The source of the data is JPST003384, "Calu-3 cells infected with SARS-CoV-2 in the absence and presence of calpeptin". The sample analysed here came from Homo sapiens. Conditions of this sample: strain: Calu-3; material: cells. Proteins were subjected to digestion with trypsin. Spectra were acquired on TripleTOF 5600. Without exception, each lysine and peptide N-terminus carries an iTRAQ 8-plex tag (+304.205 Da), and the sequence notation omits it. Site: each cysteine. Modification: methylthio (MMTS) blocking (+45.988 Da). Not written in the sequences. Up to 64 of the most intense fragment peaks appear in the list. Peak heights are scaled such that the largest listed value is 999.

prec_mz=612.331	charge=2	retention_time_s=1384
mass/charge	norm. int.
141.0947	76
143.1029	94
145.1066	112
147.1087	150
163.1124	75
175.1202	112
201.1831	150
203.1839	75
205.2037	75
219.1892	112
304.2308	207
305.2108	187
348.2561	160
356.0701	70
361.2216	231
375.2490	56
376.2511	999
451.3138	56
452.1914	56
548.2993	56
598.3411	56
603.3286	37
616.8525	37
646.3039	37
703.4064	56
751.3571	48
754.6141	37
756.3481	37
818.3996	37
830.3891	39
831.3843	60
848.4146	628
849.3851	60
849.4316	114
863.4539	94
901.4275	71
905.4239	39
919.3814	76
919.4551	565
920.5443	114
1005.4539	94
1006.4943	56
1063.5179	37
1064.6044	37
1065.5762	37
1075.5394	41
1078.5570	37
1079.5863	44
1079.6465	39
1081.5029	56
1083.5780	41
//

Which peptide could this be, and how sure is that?
#1 APSTSDSVR - 90%

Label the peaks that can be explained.
376.2511 is b1+; 848.4146 is y8+; 361.2216 is y3+; 348.2561 is a1+; 175.1202 is y1+; 863.4539 is b6+; 831.3843 is y8-NH3+; 751.3571 is y7+; 603.3286 is prec-H2O++

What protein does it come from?
Transcription elongation factor A protein 1 (TCEA1, P23193), residues 133 to 141.

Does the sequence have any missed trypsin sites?
Missed cleavages: none.

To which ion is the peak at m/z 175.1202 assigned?
The peak at m/z 175.1202 belongs to y1+, i.e. the last residue (R), charge 1+.